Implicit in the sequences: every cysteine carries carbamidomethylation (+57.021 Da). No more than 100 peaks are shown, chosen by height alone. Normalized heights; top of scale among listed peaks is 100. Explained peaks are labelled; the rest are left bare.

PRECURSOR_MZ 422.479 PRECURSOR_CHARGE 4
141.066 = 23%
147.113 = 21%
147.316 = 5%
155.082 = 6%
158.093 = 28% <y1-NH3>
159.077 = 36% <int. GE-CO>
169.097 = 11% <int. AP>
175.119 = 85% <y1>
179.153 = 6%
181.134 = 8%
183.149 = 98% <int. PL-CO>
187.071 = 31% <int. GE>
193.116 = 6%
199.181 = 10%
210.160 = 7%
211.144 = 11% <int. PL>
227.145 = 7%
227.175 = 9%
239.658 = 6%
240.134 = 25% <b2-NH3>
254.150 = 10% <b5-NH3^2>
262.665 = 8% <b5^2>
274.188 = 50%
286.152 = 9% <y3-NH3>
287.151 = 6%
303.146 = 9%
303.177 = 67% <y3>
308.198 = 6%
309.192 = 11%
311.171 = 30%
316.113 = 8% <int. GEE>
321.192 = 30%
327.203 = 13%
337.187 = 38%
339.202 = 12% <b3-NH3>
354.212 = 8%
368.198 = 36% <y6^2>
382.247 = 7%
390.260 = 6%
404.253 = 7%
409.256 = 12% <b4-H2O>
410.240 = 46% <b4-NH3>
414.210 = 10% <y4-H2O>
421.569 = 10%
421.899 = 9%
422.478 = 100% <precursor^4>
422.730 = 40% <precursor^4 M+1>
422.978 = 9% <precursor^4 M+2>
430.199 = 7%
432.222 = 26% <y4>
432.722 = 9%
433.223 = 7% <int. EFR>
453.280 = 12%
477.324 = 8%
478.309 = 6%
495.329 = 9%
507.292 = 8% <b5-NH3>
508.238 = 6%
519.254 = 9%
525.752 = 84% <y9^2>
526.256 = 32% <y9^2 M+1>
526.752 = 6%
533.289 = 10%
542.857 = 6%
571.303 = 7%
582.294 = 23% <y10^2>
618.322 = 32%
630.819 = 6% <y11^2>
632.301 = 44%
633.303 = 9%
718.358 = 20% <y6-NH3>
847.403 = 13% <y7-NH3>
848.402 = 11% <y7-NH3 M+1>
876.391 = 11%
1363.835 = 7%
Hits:
1. QKVAPLGEEFREGAR [99%]
Mods: none
Elemental formula: C73H119N23O23
Theoretical neutral mass: 1685.8849 Da
Protein match: Apolipoprotein A-I (APOA1, P15497)
Position in protein: 140-154
Precursor neutral mass: 1685.887 Da

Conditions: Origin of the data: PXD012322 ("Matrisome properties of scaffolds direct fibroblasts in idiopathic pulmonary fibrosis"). Species of origin: Homo sapiens. Sample conditions: clinical group: healthy. Digestion: trypsin. Instrument: Q Exactive, HCD.